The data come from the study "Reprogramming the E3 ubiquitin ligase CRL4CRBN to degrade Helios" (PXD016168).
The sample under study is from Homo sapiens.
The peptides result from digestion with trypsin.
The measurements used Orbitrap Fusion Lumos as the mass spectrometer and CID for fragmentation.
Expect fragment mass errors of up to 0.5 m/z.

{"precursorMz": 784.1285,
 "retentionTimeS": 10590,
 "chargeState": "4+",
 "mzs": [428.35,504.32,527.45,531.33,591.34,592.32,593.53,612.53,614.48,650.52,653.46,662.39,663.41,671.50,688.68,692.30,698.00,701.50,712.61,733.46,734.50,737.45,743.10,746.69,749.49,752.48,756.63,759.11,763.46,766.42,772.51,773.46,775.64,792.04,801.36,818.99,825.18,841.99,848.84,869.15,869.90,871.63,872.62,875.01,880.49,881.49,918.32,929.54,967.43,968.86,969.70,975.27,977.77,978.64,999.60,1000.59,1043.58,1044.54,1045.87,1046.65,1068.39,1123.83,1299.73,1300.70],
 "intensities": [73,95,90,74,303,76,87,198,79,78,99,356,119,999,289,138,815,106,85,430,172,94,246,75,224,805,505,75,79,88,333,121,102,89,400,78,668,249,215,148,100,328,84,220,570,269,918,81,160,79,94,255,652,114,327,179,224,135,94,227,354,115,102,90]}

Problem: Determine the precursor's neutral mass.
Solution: 3132.485 Da, calculated as (m/z − 1.00728) × 4.

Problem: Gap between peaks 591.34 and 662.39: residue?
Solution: Subtraction gives 71.05, which matches the residue mass of alanine (A) (71.04).

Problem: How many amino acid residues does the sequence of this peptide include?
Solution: Residue count: 25.

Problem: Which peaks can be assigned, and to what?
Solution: 504.32: y4, 591.34: y5 +S, 662.39: y6 +A, 733.46: y7 +A, 880.49: y8 +F, 1043.58: y9 +Y, 918.32: y16^2, 612.53: y16^3, 975.27: y17^2 +N, 1068.39: y18^2 +W, 712.61: y18^3, 531.33: b2 +[TMT6plex]-WD, 701.50: b4 +IG, 772.51: b5 +A, 871.63: b6 +V, 999.60: b7 +Q, 1299.73: b9 +WN, 825.18: b12^2 +PHD, 977.77: b15^2 +SFA, 698.00: b16^3 +H, 752.48: b17^3 +Y, 792.04: y14-H2O^2, 592.32: y5 isotope, 663.41: y6 isotope, 734.50: y7 isotope, 773.46: b5 isotope, 872.62: b6 isotope, 881.49: y8 isotope, 1000.59: b7 isotope, 1044.54: y9 isotope, 1300.70: b9 isotope

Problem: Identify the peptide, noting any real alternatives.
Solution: [TMT6plex]-WDIGAVQWNPHDSFAHYFAASSNQR
Conf.: firm
Other possibilities: nothing close

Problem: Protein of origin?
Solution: GATOR2 complex protein WDR59 (WDR59, Q6PJI9), residues 60 to 84.

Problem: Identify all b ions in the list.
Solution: b2, b4, b5, b6, b7, b9, b12, b15, b16 and b17.